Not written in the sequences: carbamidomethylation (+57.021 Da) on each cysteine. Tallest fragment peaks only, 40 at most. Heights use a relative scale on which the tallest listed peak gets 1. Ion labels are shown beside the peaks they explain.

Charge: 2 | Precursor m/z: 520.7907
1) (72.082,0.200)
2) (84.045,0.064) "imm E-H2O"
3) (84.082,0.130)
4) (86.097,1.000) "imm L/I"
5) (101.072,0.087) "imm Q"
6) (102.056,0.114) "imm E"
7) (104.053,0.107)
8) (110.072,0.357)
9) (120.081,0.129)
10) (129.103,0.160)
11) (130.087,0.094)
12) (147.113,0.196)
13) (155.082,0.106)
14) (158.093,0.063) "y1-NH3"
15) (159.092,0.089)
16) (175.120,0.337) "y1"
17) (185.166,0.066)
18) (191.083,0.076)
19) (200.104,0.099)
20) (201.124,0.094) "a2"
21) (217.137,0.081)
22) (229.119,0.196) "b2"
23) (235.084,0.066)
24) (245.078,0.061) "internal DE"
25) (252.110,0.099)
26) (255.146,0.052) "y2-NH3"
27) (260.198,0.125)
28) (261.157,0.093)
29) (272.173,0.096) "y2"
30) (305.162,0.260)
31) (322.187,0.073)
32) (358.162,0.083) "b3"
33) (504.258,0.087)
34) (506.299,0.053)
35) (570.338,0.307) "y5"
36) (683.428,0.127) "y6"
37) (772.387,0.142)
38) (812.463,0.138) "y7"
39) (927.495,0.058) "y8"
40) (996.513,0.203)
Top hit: LDEIGQLPR
Assignment confidence: near certain
Not ruled out: nothing close
Modifications: none; Elemental formula: C45H77N13O15; Calculated monoisotopic mass: 1039.5662 Da; Precursor mass error: +0.6 ppm; Intensity explained: 48%; Bond coverage: 6 of 8; Protein: 3-oxoacyl-[acyl-carrier-protein] synthase 3 (fabH1, A0ABY3YY91); Residues: 39-47

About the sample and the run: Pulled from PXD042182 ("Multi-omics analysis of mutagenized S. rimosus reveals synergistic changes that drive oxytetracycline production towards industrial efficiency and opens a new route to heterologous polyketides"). The sample material stems from Streptomyces rimosus subsp. rimosus. Conditions of this sample: material: cells. The protease used was trypsin. Acquired on Q Exactive HF. The peak lists were processed by MaxQuant, which moves fragments of known charge to their 1+ m/z.